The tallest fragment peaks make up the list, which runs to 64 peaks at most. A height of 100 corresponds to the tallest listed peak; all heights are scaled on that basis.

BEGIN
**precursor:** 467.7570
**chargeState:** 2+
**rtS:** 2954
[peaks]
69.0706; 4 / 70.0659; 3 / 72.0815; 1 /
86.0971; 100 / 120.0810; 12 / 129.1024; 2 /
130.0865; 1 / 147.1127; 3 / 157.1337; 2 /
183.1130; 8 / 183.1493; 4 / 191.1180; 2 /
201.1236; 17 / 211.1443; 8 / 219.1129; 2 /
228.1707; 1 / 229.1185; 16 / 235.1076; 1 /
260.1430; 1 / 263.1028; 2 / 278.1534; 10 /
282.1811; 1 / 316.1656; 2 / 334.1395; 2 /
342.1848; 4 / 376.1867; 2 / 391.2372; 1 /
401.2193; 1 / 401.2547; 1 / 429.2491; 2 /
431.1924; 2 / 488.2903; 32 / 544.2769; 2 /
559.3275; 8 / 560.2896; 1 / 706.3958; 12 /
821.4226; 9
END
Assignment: IDFAPLMK (confidence 99%)
Modifications: none
Elemental formula: C44H71N9O11S
Calculated mass: 933.4994 Da
Mass error: +0.1 ppm
Explained intensity: 93%
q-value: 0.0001
Protein: Transcription regulator LexA (lexA, P73722)
Position in protein: 98-105
Protein's organism: Synechocystis sp.
Measured neutral mass: 933.499 Da
Order taken from the database: none
Marked peaks:
70.0659  imm. P
86.0971  imm. L/I
120.0810  imm. F
129.1024  y1-H2O
130.0865  y1-NH3
147.1127  y1
183.1493  internal-PL-CO
191.1180  internal-FA-CO
201.1236  a2
211.1443  internal-PL
219.1129  internal-FA
229.1185  b2
235.1076  internal-DF-CO
260.1430  y2-H2O
263.1028  internal-DF
278.1534  y2
282.1811  internal-APL
316.1656  internal-FAP
334.1395  internal-DFA
342.1848  internal-PLM
376.1867  b3
391.2372  y3
429.2491  internal-FAPL
431.1924  internal-DFAP
488.2903  y4
544.2769  b5
559.3275  y5
706.3958  y6
821.4226  y7

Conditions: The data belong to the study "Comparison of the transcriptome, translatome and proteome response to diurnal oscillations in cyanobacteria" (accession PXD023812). Sample: Synechocystis sp. PCC 6803 substr. GT-I. Recorded for this sample: strain: PCC 6803 substrain GT-I; material: cells; medium: BG-11; setting: turbidostat photobioreactor, artificial day-night light regime, 7% CO2. Proteolytic enzyme: trypsin. Note that the data were acquired on Q Exactive HF with HCD fragmentation.